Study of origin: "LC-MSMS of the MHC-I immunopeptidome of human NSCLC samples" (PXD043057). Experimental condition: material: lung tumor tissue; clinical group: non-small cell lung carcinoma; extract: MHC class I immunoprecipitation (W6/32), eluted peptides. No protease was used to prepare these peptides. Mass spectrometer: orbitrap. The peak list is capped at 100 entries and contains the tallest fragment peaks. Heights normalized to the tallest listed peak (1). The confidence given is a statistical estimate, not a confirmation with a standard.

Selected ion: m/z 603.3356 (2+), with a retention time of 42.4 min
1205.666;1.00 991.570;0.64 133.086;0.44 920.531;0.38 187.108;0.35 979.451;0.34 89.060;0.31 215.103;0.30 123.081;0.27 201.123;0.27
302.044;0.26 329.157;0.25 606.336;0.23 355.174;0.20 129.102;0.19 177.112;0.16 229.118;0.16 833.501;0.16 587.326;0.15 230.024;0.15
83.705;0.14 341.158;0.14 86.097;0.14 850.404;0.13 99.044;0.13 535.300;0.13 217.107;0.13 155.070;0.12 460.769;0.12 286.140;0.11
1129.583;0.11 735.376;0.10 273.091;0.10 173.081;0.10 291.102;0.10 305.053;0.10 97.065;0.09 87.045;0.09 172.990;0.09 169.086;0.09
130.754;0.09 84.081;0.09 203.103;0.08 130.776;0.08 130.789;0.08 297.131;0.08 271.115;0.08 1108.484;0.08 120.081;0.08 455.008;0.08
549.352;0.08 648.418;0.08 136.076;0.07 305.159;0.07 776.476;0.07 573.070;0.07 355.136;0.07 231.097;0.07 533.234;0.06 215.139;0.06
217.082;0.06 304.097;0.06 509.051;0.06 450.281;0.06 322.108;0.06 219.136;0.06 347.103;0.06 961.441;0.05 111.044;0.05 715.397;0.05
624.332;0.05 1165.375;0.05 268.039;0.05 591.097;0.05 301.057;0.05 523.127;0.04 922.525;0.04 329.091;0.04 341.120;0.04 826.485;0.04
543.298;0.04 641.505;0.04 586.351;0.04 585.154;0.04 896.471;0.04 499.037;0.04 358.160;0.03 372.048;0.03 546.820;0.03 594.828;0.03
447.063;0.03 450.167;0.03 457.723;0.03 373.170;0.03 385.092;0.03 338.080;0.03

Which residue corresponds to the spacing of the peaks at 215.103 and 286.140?
The gap equals 71.037 and corresponds to alanine (A), which has a residue mass of 71.037.

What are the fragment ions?
450.281 y_3 +RKF, 549.352 y_4 +V, 648.418 y_5 +V, 776.476 y_6 +Q, 833.501 y_7 +G, 920.531 y_8 +S, 460.769 y_8^2+, 991.570 y_9 +A, 215.103 b_2 +DV, 286.140 b_3 +A, 373.170 b_4 +S, 187.108 a_2, 1205.666 p, 84.081 Imm-K-NH3, 120.081 Imm-F

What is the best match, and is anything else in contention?
1) DVASGQVVRKF (high, 99%)

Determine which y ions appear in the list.
y3, y4, y5, y6, y7, y8 and y9.

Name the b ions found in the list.
b2, b3 and b4.

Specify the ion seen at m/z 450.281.
The peak at m/z 450.281 comes from y_3, that is, the last 3 residues (RKF), charge 1+.